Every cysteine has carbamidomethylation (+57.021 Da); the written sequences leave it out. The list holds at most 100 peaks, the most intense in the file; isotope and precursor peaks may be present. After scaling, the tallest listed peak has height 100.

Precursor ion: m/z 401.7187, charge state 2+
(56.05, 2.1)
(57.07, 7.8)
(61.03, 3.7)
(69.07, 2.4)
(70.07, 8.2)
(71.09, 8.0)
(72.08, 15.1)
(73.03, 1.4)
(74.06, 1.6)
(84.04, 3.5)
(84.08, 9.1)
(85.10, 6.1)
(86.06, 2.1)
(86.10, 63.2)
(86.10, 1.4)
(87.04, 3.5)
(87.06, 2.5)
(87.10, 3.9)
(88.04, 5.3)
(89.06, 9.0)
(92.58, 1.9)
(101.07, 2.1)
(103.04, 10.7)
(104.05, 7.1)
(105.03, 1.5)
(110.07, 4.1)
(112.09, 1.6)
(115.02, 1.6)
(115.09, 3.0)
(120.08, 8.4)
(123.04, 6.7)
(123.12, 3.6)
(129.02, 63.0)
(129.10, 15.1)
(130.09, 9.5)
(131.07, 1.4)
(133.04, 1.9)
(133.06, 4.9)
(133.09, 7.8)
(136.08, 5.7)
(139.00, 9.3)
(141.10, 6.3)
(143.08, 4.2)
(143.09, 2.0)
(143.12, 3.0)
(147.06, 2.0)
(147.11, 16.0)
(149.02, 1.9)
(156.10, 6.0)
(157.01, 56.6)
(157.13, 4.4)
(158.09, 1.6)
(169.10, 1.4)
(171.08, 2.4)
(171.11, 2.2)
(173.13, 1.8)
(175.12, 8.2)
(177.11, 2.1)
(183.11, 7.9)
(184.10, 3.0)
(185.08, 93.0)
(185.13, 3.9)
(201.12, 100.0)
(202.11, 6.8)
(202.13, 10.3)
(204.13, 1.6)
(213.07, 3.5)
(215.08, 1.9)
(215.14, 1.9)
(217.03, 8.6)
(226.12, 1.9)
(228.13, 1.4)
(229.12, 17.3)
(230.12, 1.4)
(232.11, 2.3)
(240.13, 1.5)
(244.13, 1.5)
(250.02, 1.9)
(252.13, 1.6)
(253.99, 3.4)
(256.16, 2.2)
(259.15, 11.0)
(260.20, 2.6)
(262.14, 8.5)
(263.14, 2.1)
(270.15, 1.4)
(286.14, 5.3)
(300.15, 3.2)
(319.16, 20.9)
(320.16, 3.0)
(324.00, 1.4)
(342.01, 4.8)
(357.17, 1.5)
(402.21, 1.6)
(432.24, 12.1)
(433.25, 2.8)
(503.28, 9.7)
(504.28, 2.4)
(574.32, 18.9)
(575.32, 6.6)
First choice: DLAALGDK 99%
Chemical formula: C34H59N9O13
Calculated monoisotopic mass: 801.4232 Da
Precursor mass error: -0.5 ppm
Intensity explained: 41%
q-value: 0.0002
Protein: Spectrin alpha chain, non-erythrocytic 1 (SPTAN1, Q13813)
Protein positions: 1281-1288
Organism: Homo sapiens
Observed mass: 801.423 Da
Residues the ladder does not order: D1-L2
Ion assignments:
y1: 147.11
y2: 262.14
y3: 319.16
y4: 432.24
y5: 503.28
y6: 574.32
b2: 229.12
b3: 300.15
y1-H2O: 129.10
y1-NH3: 130.09
y2-H2O: 244.13
a1: 88.04
a2: 201.12
internal-LAA: 256.16
internal-LGD: 286.14
internal-ALGD: 357.17
imm(K-NH3): 84.08
imm(L/I): 86.10
a2 iso1: 202.13
b2 iso1: 230.12
y2 iso1: 263.14
y3 iso1: 320.16
y4 iso1: 433.25
y5 iso1: 504.28
y6 iso1: 575.32

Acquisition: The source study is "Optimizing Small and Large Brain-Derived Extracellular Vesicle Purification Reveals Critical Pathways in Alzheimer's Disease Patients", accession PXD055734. Organism: Homo sapiens. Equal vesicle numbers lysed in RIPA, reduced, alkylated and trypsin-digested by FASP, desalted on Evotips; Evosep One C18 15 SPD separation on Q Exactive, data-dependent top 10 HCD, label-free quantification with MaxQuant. Enzyme: trypsin. Instrument: Q Exactive (fragmentation by HCD).